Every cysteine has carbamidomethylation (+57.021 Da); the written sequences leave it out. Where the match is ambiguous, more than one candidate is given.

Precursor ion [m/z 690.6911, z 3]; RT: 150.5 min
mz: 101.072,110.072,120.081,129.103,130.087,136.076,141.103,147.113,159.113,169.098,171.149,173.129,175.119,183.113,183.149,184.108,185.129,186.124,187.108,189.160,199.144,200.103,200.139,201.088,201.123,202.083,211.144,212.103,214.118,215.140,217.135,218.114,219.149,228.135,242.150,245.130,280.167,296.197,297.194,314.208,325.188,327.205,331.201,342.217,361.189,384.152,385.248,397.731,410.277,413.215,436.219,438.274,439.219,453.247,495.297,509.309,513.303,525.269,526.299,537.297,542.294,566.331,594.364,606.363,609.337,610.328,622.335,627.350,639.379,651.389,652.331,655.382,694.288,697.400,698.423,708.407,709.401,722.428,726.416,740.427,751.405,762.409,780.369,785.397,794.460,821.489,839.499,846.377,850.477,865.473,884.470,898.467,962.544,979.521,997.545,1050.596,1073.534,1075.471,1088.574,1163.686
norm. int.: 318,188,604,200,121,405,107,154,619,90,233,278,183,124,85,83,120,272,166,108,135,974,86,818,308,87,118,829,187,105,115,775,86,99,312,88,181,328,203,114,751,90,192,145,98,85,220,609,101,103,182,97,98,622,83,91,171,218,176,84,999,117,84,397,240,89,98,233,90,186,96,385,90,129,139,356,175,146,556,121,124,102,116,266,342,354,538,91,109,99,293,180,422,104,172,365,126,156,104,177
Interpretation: VVM[Oxidation]APHEPPVVFVDNYIK (probable)
Formula: C97H148N22O26S
Calculated monoisotopic mass: 2069.0656 Da
Taxon: Gallus gallus
Marked peaks:
Imm-H 110.072
Imm-F 120.081
y1-H2O 129.103
y1-NH3 130.087
Imm-Y 136.076
y1 147.113
a2 171.149
b2 199.144
b8^2+ 439.219
y4 537.297
y5 652.331
y6 751.405
b7 780.369
y7 898.467
y8-H2O 979.521
y8 997.545
b10 1073.534

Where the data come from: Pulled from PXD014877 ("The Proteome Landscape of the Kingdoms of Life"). A survey of the proteomes of about 100 taxonomically diverse organisms from all kingdoms of life (bacteria, archaea, protists, fungi, plants, animals), measured with one standardized workflow using a microstructured chromatography column. Eukaryotic digests were split into 8 high-pH reversed-phase fractions, while prokaryotes were measured as single runs. The data are used to compare proteome composition across species and to train peptide property prediction. The sample: organism: Gallus gallus; fraction: high-pH fraction 7. Digestion: trypsin. How were the spectra acquired? On Q Exactive, using HCD.